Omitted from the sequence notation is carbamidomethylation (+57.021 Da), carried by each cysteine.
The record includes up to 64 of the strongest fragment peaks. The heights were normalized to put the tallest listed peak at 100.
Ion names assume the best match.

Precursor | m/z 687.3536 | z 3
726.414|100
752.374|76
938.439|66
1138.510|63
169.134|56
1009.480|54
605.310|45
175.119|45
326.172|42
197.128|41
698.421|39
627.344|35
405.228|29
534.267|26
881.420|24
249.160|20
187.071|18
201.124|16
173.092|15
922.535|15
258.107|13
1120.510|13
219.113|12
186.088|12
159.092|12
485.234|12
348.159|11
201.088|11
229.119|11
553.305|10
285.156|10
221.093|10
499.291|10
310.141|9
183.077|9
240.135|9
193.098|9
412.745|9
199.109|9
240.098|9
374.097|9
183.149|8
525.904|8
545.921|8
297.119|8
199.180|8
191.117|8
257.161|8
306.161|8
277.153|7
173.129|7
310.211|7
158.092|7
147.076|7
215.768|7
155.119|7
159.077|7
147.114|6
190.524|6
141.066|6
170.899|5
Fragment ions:
* 175.119 = y1
* 306.161 = y2
* 405.228 = y3
* 534.267 = y4
* 605.310 = y5
* 752.374 = y6
* 881.420 = y7
* 938.439 = y8
* 1009.480 = y9
* 1138.510 = y10
* 499.291 = b5
* 627.344 = b7
* 726.414 = b8
* 922.535 = b10
* 158.092 = y1-NH3
* 1120.510 = y10-H2O
* 553.305 = b6-NH3
* 277.153 = b6-NH3^2
* 698.421 = a8
* 159.077 = internal EG-CO
* 169.134 = internal VP-CO
* 173.092 = internal AE-CO
* 183.077 = internal AE-H2O
* 186.088 = internal GAG
* 187.071 = internal EG
* 191.117 = internal FA-CO
* 197.128 = internal VP
* 201.088 = internal AE
* 201.124 = internal VE-CO
* 219.113 = internal FA
* 229.119 = internal VE
* 240.098 = internal AEG-H2O
* 258.107 = internal AEG
* 285.156 = internal GAGV
* 326.172 = internal PVE
Peptide call: KLAEGAGVPVEAGEFAEVMR [99%]
Molecular formula: C90H146N24O29S
Calculated mass: 2059.0408 Da
Bonds covered: 13 of 19
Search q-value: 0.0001
From protein: DNA helicase (MMYC01_204575, A0A175W509)
Location: 956-975
Species: Madurella mycetomatis

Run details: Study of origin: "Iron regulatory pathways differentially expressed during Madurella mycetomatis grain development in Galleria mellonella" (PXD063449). Derived from Madurella mycetomatis. Recorded for this sample: strain: MM55; material: mycelia; treatment: iron limitation; time: 7 days; medium: iron-deplete yeast nitrogen base with glucose and glutamine, pH 6.5; extract: SDS lysate, FASP tryptic digest. The enzyme used for digestion was trypsin. Acquired on Q Exactive with HCD.